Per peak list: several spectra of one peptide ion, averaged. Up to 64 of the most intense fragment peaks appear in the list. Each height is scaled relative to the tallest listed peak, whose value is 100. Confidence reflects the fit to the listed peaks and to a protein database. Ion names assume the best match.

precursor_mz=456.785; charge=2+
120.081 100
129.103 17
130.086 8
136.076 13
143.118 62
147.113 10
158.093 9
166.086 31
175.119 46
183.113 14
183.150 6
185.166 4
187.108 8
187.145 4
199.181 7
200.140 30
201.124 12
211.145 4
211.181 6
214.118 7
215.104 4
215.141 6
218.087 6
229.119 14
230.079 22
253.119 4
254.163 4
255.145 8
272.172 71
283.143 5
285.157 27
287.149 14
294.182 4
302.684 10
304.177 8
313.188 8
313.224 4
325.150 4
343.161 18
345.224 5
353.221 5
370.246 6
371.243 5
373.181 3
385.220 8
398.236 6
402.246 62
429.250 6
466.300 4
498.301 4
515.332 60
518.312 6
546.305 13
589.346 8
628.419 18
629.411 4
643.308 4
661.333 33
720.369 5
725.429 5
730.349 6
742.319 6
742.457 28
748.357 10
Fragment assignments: a2 = 143.118, y1-NH3 = 158.093, y1 = 175.119, b3 = 285.157, y3 = 345.224, a4 = 370.246, y4-NH3 = 385.220, b4 = 398.236, y4 = 402.246, y5-NH3 = 498.301, y5 = 515.332, y6 = 628.419, y7-NH3 = 725.429, y7 = 742.457
First choice: GLNLIGGIR (99%)
Elemental formula: C40H73N13O11 | Monoisotopic mass: 911.5553 Da | Intensity explained: 36% | Backbone bonds with an ion: 6 of 8 | Taxon: Escherichia coli | Order taken from the database: G1-L2, G7-I8

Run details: Source species: Escherichia coli. Method used for fragmentation: HCD.